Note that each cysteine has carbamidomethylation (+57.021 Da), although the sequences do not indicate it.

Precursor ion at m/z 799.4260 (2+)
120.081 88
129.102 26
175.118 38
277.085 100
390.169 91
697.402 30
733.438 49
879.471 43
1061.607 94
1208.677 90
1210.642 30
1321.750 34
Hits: {"M(+15.99)ELFSQLFIQAVR": "fairly confident, 90%"}
Formula: C73H116N18O20S; Matched intensity: 82%; Bonds covered: 5 of 12; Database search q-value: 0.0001; From protein: Cancer-related nucleoside-triphosphatase (NTPCR, Q9BSD7); Precursor neutral mass: 1596.837 Da; Order not shown by the fragments: M1-E2, S5-L7, F8-V12
Matched peaks: 175.12 is y1+, 733.44 is y6+, 1061.61 is y9+, 1208.68 is y10+, 1321.75 is y11+, 277.09 is b2+, 390.17 is b3+, 120.08 is F immonium

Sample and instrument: Species: Homo sapiens. Proteins were proteolysed with trypsin. Spectra from Q Exactive HF, fragmentation method HCD.